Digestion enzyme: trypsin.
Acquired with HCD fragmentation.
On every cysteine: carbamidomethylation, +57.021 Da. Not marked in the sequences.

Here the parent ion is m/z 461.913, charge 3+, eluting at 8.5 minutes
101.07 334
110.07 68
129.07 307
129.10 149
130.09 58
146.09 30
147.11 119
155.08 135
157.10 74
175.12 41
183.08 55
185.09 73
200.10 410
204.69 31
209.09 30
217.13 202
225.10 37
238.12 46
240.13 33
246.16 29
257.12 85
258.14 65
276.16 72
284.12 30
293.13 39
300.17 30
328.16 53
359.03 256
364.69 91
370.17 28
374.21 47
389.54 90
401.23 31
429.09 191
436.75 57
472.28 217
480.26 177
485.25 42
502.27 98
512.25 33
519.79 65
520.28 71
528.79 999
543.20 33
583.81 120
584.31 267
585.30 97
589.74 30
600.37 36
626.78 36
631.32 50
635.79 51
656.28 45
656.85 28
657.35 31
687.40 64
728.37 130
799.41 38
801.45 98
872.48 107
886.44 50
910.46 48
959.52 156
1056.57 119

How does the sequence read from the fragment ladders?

The 3+ precursor ion, m/z 461.913, has neutral mass 1382.717 Da.

Take water plus a proton (19.018) as the start and read the y series from the C-terminus:
y1 147.11: +128.09 = K
y2 276.16: +129.05 = E
y4 472.28: +196.12 = a gap (could be P + V, in either order)
y5 600.37: +128.09 = K
y6 687.40: +87.03 = S
y7 801.45: +114.05 = N
y8 872.48: +71.03 = A
y9 959.52: +87.04 = S
y10 1056.57: +97.05 = P
The gap from the last y ion to the whole peptide (MH+) is 327.15, which corresponds to a gap, not read here

The b ions, taken from the N-terminus, build up from a proton (1.007):
b ion 129.07: +128.06 = a gap (could be Q, or A + G, in either order)
b ion 200.10: +71.03 = A
b ion 328.16: +128.06 = Q

From these steps alone: <gap 128.06>AQPSANSK<gap 196.12>EK.

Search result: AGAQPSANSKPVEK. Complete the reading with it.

128.06 Da is AG, whose residues add up to 128.059.
196.12 Da is PV, whose residues add up to 196.121.
The whole peptide comes to 1382.715 Da, against 1382.717 measured.

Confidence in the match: very high
Peak assignments: y(10)++ 528.79, b(3) 200.10, a(2) 101.07, b(2) 129.07, y(11)-NH3++ 584.31, y(4) 472.28, y(9)++ 480.26, y(9) 959.52, y(1)-H2O 129.10, y(11)-H2O++ 583.81, y(1) 147.11, y(10) 1056.57, y(8) 872.48, y(7) 801.45, int PSANSK 585.30, int GAQ 257.12, int PS-CO 157.10, int PS 185.09, y(2) 276.16, y(10)-NH3++ 520.28, y(10)-H2O++ 519.79, y(2)-H2O 258.14, y(6) 687.40, y(1)-NH3 130.09, y(8)++ 436.75, b(4) 328.16, y(5) 600.37, y(13)++ iso1 657.35, y(7)++ 401.23, a(4) 300.17, int PSAN 370.17, y(13)++ 656.85
Likely co-fragmented peptide: ICSHSAPEQQAR (3+), giving y(1) 175.12, y(2) 246.16, y(3) 374.21, y(4) 502.27, y(5) 631.32, b(6) 656.28, y(6) 728.37, y(7) 799.41, y(8) 886.44